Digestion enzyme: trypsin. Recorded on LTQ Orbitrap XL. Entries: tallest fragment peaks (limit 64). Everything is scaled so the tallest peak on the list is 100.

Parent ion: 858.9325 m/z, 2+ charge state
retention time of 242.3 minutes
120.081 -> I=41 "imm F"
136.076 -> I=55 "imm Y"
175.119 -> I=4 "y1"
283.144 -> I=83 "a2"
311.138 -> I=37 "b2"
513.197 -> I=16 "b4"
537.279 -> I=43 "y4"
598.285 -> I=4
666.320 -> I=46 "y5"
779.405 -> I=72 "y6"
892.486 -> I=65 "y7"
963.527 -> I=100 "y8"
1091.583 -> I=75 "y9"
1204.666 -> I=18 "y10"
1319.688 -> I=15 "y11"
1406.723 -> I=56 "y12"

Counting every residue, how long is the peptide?
14 residues.

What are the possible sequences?
FYSDLQALLESQFR
Reliability: 99%

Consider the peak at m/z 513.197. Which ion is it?
Peak m/z 513.197 -> b4: the first 4 residues (FYSD), charge 1+.

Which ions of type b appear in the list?
b2 and b4.

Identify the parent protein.
Exodeoxyribonuclease III / apurinic/apyrimidinic endodeoxyribonuclease VI (xthA, Q88IV9), residues 129 to 142.